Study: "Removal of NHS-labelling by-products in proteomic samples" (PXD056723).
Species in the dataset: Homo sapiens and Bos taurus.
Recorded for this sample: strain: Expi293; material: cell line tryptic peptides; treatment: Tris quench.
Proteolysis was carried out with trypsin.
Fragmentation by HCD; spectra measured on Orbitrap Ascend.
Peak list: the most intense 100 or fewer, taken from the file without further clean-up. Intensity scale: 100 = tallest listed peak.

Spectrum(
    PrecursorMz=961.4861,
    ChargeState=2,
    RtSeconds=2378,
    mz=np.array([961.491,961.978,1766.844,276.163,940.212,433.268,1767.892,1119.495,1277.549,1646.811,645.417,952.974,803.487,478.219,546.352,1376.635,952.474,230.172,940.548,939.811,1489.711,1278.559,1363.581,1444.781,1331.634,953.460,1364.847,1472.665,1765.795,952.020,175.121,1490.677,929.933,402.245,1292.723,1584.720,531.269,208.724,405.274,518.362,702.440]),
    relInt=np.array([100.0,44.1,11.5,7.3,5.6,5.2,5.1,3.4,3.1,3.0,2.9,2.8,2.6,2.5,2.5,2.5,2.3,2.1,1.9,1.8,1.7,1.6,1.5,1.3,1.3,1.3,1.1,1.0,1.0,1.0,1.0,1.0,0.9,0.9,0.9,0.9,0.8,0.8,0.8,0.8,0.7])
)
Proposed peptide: (+304.21)-QIVGTPVNSEDSDTR
Est. probability: 0.99
Runners-up: none in contention
Modifications: a TMTpro tag on the N-terminus
Chemical formula: C73[13C]7H133N21[15N]2O31
Precursor error: -7.1 ppm
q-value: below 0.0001
Residues whose order the peaks leave open: P6-D11, S12-D13
Fragment ions: 276.163 y2; 433.268 b1; 1119.495 y10; 1277.549 y12; 1646.811 b13; 645.417 b3; 952.974 prec-H2O^2+ M+1; 803.487 b5; 478.219 y4; 546.352 b2; 1376.635 y13; 952.474 prec-H2O^2+; 1489.711 y14; 1278.559 y12 M+1; 1444.781 b11; 1472.665 y14-NH3; 175.121 y1; 405.274 a1; 518.362 a2; 702.440 b4